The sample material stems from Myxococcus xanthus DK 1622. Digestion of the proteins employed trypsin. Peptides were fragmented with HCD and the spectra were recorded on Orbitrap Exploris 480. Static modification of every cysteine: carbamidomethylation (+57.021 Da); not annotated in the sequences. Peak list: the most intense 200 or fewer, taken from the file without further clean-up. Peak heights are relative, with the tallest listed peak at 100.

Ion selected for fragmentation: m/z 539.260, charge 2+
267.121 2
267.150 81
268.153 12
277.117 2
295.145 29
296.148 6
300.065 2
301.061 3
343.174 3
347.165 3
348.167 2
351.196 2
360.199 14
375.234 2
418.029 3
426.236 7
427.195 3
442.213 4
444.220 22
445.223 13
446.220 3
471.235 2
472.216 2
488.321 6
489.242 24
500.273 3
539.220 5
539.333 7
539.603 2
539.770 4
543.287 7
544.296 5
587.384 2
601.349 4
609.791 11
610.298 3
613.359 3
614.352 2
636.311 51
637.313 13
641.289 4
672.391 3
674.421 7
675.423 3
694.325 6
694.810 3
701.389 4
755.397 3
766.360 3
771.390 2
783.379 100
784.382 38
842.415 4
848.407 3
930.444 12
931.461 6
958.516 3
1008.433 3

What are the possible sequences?
FFFFEANR - high

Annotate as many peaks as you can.
a2 267.15, a2 iso1 268.15, internal FE 277.12, b2 295.15, b2 iso1 296.15, y3-NH3 343.17, y3 360.20, b3 442.21, y4-H2O 471.24, y4-NH3 472.22, y4 489.24, y5 636.31, y5 iso1 637.31, y6-NH3 766.36, y6 783.38, y6 iso1 784.38, y7 930.44

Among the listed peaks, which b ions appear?
b2 and b3.

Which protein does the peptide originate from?
Tetratricopeptide repeat protein (MXAN_4870, Q1D2U5), residues 139 to 146.

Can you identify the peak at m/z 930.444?
The identity of the m/z 930.444 peak is y7: the last 7 residues (FFFEANR), charge 1+.